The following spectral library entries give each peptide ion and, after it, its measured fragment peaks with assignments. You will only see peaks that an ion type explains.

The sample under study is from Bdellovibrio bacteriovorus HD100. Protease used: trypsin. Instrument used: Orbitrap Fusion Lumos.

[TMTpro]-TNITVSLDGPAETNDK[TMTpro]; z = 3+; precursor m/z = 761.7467
pico m/z 633.388, int. 100 (b3)
pico m/z 781.436, int. 69 (y4)
pico m/z 833.505, int. 50 (b5)
pico m/z 680.388, int. 48 (y3)
pico m/z 451.321, int. 47 (y1)
pico m/z 734.436, int. 47 (b4)
pico m/z 520.305, int. 41 (b2)
pico m/z 566.347, int. 36 (y2)
pico m/z 902.525, int. 34 (b6-H2O)
pico m/z 1205.664, int. 32 (b9)
pico m/z 920.532, int. 28 (b6)
pico m/z 716.424, int. 26 (b4-H2O)
pico m/z 1148.646, int. 25 (b8)
pico m/z 815.497, int. 22 (b5-H2O)
pico m/z 910.474, int. 22 (y5)
pico m/z 605.393, int. 16 (a3)
pico m/z 1078.566, int. 15 (y7)
pico m/z 305.214, int. 14 (tag ion)
pico m/z 539.788, int. 14 (y7++)
pico m/z 298.138, int. 14 (int(PAE))
pico m/z 663.363, int. 14 (y3-NH3)
pico m/z 1250.615, int. 14 (y9)
pico m/z 201.123, int. 11 (int(TV))
pico m/z 981.517, int. 11 (y6)
pico m/z 1135.583, int. 10 (y8)
pico m/z 1015.602, int. 10 (b7-H2O)
pico m/z 893.453, int. 10 (y5-NH3)
pico m/z 1033.618, int. 9 (b7)
pico m/z 226.117, int. 8 (int(GPA))
pico m/z 805.505, int. 7 (a5)
pico m/z 406.261, int. 7 (b1)
Estimated confidence: confident

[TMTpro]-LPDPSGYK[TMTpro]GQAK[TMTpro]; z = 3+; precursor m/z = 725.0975
pico m/z 772.457, int. 100 (y9++)
pico m/z 418.298, int. 83 (b1)
pico m/z 630.377, int. 57 (b3)
pico m/z 878.496, int. 50 (y11++)
pico m/z 390.303, int. 28 (a1)
pico m/z 305.214, int. 25 (tag ion)
pico m/z 707.436, int. 17 (y4)
pico m/z 451.318, int. 13 (y1)
pico m/z 522.355, int. 9 (y2)
pico m/z 680.417, int. 7 (y7++)
pico m/z 829.969, int. 6 (y10++)
pico m/z 570.371, int. 5 (y5++)
pico m/z 837.479, int. 5 (int(PSGYK[TMTpro]))
pico m/z 651.902, int. 4 (y6++)
pico m/z 1543.910, int. 4 (y9)
pico m/z 763.453, int. 3 (y9-H2O++)
pico m/z 1139.734, int. 3 (y5)
pico m/z 871.487, int. 2 (b6)
pico m/z 1755.991, int. 2 (y11)
Estimated confidence: confident